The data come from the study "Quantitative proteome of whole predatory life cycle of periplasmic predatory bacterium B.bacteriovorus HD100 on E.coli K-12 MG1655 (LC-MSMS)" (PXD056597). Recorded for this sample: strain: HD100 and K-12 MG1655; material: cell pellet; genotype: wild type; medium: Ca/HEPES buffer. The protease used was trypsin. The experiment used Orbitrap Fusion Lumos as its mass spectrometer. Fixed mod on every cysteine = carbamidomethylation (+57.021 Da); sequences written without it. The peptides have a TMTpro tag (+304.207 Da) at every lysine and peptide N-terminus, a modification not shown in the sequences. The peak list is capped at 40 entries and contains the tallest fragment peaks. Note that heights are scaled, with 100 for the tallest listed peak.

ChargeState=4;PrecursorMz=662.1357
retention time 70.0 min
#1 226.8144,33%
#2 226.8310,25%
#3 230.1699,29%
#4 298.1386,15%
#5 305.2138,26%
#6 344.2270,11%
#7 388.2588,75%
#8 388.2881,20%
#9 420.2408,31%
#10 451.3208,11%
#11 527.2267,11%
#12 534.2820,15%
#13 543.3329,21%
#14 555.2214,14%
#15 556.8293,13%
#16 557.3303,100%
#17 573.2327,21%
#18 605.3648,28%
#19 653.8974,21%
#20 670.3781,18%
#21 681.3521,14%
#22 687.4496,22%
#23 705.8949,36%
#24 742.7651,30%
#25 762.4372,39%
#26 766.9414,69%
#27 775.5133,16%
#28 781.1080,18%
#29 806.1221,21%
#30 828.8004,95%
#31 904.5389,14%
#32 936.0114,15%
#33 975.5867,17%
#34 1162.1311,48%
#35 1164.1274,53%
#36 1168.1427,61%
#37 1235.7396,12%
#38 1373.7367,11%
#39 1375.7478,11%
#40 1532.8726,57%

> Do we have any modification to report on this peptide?
The answer is no.

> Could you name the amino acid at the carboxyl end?
R = arginine.

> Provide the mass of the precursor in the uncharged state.
2644.514 Da, from (m/z − 1.00728) × 4.

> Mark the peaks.
298.1386 int. PEA
305.2138 cleaved tag
344.2270 y3-NH3++
388.2588 y4++
420.2408 b1
534.2820 b2
557.3303 b4++
653.8974 y9++
670.3781 b6++
681.3521 b3
687.4496 y3-NH3
705.8949 b7++
742.7651 y14+++
762.4372 b8++
766.9414 y11++
775.5133 y4
936.0114 b11++
975.5867 y6
1235.7396 y8
1532.8726 y11

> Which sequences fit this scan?
DNFKPEAIFAEAPKR
Probability correct: 99%

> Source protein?
Malonyl CoA-acyl carrier protein transacylase (fabD, Q6MLJ6), residues 182 to 196.

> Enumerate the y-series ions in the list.
y4, y6, y8, y9, y11 and y14.

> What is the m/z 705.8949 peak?
The signal at m/z 705.8949 is annotated b7++: the first 7 residues (DNFKPEA), charge 2+.

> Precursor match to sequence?
The error is -0.8 ppm, given a calculated m/z of 662.1362.